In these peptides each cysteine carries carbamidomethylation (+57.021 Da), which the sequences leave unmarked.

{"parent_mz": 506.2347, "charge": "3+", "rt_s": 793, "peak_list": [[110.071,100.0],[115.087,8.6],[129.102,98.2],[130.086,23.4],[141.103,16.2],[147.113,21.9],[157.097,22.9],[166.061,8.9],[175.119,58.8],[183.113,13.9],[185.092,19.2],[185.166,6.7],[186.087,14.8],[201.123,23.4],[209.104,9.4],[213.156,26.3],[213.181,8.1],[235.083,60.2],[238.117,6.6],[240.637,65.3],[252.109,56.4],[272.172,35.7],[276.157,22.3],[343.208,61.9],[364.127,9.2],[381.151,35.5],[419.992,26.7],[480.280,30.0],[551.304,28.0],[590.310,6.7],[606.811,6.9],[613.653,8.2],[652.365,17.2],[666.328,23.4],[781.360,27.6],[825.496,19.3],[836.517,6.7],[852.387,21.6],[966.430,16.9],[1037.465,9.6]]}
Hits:
1. NHEVANADDAHAPR 0.99
Formula: C61H93N23O23; Intensity explained: 61%; Bond coverage: 12 of 13; Protein: EamA domain-containing protein (DPMN_128305, A0A9D4JWA4); Residues: 76-89; Taxon: Dreissena polymorpha
Peak assignments: 110.071 is H immonium; 175.119 is y1; 186.087 is internal-AN; 209.104 is internal-AH; 235.083 is b2-NH3; 240.637 is y4²⁺; 252.109 is b2; 272.172 is y2; 276.157 is y5²⁺; 343.208 is y3; 364.127 is b3-NH3; 381.151 is b3; 551.304 is y5; 666.328 is y6; 781.360 is y7; 852.387 is y8; 966.430 is y9; 1037.465 is y10

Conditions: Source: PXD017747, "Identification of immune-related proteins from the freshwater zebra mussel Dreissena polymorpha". Sample from Dreissena polymorpha. Enzyme used for proteolysis: trypsin. Instrument for these spectra: Q Exactive HF.